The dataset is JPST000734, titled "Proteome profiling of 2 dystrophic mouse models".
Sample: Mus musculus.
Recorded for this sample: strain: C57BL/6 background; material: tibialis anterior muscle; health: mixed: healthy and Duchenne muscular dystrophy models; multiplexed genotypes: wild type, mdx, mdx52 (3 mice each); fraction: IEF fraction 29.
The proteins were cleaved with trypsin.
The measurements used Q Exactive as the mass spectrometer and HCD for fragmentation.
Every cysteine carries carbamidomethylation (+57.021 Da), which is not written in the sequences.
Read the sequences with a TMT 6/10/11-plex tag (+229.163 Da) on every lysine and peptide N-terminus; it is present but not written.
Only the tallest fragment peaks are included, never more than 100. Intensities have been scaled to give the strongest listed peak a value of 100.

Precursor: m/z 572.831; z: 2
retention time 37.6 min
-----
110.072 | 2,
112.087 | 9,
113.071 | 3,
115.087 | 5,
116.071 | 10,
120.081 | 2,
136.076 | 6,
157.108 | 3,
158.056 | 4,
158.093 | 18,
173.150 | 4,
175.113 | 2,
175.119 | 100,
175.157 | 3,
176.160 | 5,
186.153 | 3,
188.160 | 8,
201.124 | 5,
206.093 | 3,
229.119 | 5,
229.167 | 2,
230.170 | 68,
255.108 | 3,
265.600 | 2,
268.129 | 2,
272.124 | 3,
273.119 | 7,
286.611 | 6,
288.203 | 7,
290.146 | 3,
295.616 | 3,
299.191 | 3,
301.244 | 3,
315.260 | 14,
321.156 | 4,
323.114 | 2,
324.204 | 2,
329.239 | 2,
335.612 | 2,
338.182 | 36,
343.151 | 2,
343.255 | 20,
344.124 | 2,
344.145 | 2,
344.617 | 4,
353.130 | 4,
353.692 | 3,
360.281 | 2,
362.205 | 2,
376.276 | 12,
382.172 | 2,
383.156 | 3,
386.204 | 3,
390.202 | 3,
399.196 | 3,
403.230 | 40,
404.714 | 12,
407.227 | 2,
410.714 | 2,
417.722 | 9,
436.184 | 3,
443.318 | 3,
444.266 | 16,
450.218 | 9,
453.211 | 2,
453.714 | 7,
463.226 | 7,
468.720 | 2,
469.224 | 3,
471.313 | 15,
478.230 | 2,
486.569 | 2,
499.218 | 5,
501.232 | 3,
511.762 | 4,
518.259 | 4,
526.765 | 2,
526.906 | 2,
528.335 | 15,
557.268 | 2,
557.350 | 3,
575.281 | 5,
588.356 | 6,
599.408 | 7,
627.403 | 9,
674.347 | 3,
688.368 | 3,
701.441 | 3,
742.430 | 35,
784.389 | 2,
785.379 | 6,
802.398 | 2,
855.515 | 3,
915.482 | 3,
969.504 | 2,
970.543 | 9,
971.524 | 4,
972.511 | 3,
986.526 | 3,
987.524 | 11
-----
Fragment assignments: y1 +R (175.119), y2 +D (290.146), y3 +L (403.230), y4 +D (518.259), y6 +GV (674.347), b1 +L (343.255), b2 +Q (471.313), b3 +G (528.335), b4 +V (627.403), b5 +D (742.430), b6 +L (855.515), b7 +D (970.543), y1-H2O (157.108), y1-NH3 (158.093), y2-NH3 (273.119), y3-NH3 (386.204), y4-NH3 (501.232), y7-H2O (784.389), y7-NH3 (785.379), a1 (315.260), a2 (443.318), a4 (599.408), int(DL-CO) (201.124), int(DL) (229.119), int(GVD) (272.124), int(DLD) (344.145), imm R-NH3 (112.087), tag ion (230.170)
Proposed peptides: {"LQGVDLDR": "99%"}
Share of listed intensity explained: 56% | Cleavages seen: 7 of 7 | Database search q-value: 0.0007 | Protein match: DNA repair protein RAD50 (Rad50, P70388) | Position in protein: 816-823 | Neutral mass: 1143.647 Da | Order not fixed by the main ion series: none